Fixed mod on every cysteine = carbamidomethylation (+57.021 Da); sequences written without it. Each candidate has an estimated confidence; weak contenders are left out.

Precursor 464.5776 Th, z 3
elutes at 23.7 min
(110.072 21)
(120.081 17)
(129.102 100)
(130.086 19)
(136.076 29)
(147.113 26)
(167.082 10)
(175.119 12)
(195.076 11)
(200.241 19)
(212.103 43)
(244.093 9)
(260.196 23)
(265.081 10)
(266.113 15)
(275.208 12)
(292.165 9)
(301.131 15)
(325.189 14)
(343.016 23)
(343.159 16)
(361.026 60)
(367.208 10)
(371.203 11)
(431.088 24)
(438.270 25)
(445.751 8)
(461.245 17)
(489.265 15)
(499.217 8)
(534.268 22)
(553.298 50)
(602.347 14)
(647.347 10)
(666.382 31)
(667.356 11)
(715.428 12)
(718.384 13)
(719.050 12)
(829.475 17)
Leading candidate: NPSADQLIDYKK
Assignment confidence: almost certain, 99%
Modified residues: none; Formula: C61H98N16O21; Matched intensity: 44%; From protein: Catalase (Cat, A0A7M7L745); Taxon: Apis mellifera; Precursor neutral mass: 1390.711 Da; Residues the ladder does not order: N1-P2, S3-L7
Explained peaks:
- 147.113: y1
- 275.208: y2
- 438.270: y3
- 553.298: y4
- 666.382: y5
- 212.103: b2
- 129.102: y1-H2O
- 130.086: y1-NH3
- 445.751: y7-NH3²⁺
- 195.076: b2-NH3
- 499.217: internal PSADQ
- 136.076: immonium Y

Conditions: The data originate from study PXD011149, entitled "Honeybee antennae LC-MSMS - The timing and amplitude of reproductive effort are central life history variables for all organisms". Sample from Apis mellifera. Nurse bee antennae homogenized in liquid nitrogen, urea/thiourea/CHAPS lysis, trypsin digestion, high pH reversed-phase fractionation into 7 fractions; nano-LC-MS/MS on Q Exactive HF with EASY-nLC 1200; label-free quantification in PEAKS. The protein sample was treated with trypsin for digestion.